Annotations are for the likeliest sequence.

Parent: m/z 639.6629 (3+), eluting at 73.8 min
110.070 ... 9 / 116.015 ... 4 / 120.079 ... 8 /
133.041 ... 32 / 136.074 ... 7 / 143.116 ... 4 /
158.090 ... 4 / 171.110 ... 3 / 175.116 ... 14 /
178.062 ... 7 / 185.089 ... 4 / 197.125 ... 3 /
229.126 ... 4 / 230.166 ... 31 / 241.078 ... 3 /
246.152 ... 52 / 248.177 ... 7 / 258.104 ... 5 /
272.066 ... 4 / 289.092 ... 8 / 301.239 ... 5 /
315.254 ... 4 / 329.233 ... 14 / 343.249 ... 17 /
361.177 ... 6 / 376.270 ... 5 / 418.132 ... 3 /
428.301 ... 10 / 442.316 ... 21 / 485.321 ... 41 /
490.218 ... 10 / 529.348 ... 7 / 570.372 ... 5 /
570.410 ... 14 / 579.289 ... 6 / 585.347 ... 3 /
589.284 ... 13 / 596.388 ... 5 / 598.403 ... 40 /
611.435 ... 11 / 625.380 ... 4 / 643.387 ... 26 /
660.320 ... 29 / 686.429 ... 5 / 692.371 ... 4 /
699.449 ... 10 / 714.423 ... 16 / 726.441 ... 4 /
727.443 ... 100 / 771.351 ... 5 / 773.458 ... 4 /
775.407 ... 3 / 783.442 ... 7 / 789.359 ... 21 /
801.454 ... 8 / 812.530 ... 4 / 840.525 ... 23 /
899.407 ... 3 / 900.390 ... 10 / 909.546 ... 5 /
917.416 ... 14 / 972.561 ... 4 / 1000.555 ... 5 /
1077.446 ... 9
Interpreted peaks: {"C(cam) immonium": 133.04, "GI-CO internal": 143.12, "y1-NH3": 158.09, "GI internal": 171.11, "y1": 175.12, "y2-NH3": 229.13, "tag ion": 230.17, "y2": 246.15, "QE internal": 258.10, "C(cam)Q internal": 289.09, "a1": 301.24, "b1": 329.23, "y3": 361.18, "C(cam)QE internal": 418.13, "b2": 428.30, "b3": 485.32, "y4": 490.22, "a4": 570.41, "y5": 589.28, "b4": 598.40, "y6": 660.32, "a5": 699.45, "b5": 727.44, "y7-H2O": 771.35, "y7": 789.36, "a6": 812.53, "b6": 840.53, "y8-H2O": 899.41, "y8-NH3": 900.39, "y8": 917.42, "a7": 972.56, "b7": 1000.56, "y9": 1077.45}
Ranking:
* (tmt)-VVGIELC(cam)QEAVEDAR (99%)
Modifications: a TMT 6/10/11-plex tag on the N-terminus and carbamidomethylation on C7 | Share of listed intensity explained: 71% | From protein: tRNA (uracil-5-)-methyltransferase homolog A (Trmt2a, Q8BNV1) | Taxon: Mus musculus | Order taken from the database: none

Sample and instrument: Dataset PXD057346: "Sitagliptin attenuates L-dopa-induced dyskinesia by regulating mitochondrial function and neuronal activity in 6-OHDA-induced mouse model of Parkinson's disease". Taxonomy: Mus musculus. Digestion was done with trypsin. Mass spectrometer Orbitrap Exploris 240, fragmentation HCD.